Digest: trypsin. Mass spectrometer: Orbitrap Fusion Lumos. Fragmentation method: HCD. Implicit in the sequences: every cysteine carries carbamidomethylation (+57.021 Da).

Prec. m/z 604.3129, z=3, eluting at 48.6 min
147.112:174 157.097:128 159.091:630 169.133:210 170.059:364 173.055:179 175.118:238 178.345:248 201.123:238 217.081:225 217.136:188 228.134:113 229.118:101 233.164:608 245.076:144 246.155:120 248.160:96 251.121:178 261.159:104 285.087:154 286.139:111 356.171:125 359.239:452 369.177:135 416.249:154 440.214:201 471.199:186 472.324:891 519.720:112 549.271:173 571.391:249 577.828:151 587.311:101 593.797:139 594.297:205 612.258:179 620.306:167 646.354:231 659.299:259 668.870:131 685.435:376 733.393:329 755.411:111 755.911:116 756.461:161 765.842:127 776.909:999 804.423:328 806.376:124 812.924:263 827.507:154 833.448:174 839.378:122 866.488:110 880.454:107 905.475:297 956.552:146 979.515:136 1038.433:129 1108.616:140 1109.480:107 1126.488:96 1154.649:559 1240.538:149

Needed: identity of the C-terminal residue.
R, arginine.

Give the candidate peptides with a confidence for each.
WDAFHPTEAANVIIAR (99%)

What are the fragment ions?
175.118: y1, 246.155: y2, 359.239: y3, 472.324: y4, 571.391: y5, 685.435: y6, 827.507: y8, 956.552: y9, 1154.649: y11, 577.828: y11²⁺, 646.354: y12²⁺, 755.411: y14²⁺, 812.924: y15²⁺, 1126.488: b10, 1240.538: b11, 612.258: b11-NH3²⁺, 356.171: int. AFH, 471.199: int. DAFH, 159.091: imm. W, 755.911: y14²⁺+i

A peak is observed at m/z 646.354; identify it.
m/z 646.354 = y12²⁺; the last 12 residues (HPTEAANVIIAR), charge 2+.